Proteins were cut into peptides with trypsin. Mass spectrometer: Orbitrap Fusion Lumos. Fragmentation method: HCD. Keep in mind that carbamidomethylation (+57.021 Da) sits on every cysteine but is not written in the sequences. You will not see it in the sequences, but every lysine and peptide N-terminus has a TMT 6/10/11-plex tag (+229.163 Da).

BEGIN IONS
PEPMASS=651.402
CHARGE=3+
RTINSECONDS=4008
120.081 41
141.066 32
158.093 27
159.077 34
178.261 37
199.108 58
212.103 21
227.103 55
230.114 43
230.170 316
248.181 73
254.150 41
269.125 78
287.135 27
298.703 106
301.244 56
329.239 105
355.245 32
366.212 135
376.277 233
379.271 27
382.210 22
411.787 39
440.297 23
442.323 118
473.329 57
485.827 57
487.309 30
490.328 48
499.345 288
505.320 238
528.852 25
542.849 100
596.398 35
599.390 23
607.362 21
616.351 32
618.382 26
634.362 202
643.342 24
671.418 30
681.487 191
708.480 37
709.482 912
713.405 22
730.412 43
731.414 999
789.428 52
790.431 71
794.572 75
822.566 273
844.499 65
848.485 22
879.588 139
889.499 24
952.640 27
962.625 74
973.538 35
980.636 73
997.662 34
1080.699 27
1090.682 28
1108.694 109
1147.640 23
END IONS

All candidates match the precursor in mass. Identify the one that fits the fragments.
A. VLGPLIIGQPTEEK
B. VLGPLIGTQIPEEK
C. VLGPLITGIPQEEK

The answer is B. b and y ions matched in the spectrum: 9 for A, 15 for B and 10 for C.

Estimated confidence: 99%
Peak labels: 731.41 = y4, 709.48 = b5, 230.17 = cleaved tag, 499.35 = b3, 822.57 = b6, 505.32 = y2, 376.28 = y1, 634.36 = y3, 681.49 = a5, 879.59 = b7, 366.21 = y4++, 442.32 = b2, 1108.69 = b9, 329.24 = b1, 269.13 = int(GTQ-H2O), 794.57 = a6, 962.63 = b8-H2O, 980.64 = b8, 844.50 = y5, 199.11 = int(PE-CO), 301.24 = a1, 227.10 = int(PE), 230.11 = int(TQ), 596.40 = b4, 159.08 = int(GT), 616.35 = y3-H2O, 141.07 = int(GT-H2O), 487.31 = y2-H2O, 1090.68 = b9-H2O, 1080.70 = a9, 287.14 = int(GTQ), 952.64 = a8, 713.41 = y4-H2O, 212.10 = int(TQ-H2O)